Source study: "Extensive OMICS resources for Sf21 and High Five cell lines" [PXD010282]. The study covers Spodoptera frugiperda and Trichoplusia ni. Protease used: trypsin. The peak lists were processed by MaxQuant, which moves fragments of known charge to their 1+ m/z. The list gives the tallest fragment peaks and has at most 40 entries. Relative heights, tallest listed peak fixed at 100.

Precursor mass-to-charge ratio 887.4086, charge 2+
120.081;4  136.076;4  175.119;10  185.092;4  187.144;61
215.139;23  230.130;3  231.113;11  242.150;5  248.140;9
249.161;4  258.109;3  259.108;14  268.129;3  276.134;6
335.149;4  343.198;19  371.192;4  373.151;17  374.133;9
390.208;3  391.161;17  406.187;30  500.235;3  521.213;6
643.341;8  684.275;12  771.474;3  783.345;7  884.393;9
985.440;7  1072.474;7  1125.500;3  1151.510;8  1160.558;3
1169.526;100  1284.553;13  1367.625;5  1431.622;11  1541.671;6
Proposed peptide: TIQFDPSTTVYDAC[Carbamidomethyl]R (0.99)
Molecular formula: C76H116N20O27S; Cleavages seen: 13 of 14; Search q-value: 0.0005; Order taken from the database: T1-I2
Fragment assignments: 1169.526: y10, 187.144: a2, 406.187: y3, 215.139: b2, 343.198: b3, 391.161: internal QFD, 1284.553: y11, 684.275: y5, 1431.622: y12, 175.119: y1, 884.393: y7, 248.140: internal QF-CO, 1151.510: y10-H2O, 783.345: y6, 985.440: y8, 1072.474: y9, 276.134: internal QF, 521.213: y4, 1541.671: y13-H2O, 242.150: internal IQ, 136.076: immonium Y, 120.081: immonium F, 185.092: internal PS, 335.149: y2